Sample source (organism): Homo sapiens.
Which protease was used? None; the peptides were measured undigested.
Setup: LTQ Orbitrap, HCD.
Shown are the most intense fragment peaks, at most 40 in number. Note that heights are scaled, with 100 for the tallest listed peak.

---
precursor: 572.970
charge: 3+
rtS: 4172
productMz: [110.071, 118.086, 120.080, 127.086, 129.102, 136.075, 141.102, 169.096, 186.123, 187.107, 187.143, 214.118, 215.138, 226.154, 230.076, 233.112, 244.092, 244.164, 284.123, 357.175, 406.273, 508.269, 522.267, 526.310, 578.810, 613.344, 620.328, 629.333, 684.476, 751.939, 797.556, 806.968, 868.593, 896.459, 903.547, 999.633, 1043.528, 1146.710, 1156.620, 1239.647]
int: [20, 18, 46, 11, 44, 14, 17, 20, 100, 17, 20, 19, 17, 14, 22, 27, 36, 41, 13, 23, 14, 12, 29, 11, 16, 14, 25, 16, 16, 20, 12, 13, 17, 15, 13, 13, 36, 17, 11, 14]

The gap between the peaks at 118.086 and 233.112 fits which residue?
The gap is 115.026, which matches aspartate (D), residue mass 115.027.

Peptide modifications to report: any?
None to report.

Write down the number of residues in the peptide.
Length: 15 residues.

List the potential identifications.
KFHISPEGFLTINDV (confident, 99%)

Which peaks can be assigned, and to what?
- 120.080: Imm-F
- 1043.528: b9
- 522.267: b9^2
- 233.112: y2
- 620.328: b11-H2O^2
- 110.071: Imm-H
- 118.086: y1
- 578.810: b10^2
- 629.333: b11^2
- 896.459: b8
- 613.344: b5
- 1239.647: b11-H2O
- 284.123: internal-PEG
- 526.310: b4
- 1156.620: b10
Further peaks fit a co-eluting peptide: NVNEIFMAIAKKLPK, 3+, precursor 572.67. Ions: b2 214.118, y2 244.164, y6 684.476, y7 797.556, y8 868.593, y9 999.633, y10 1146.710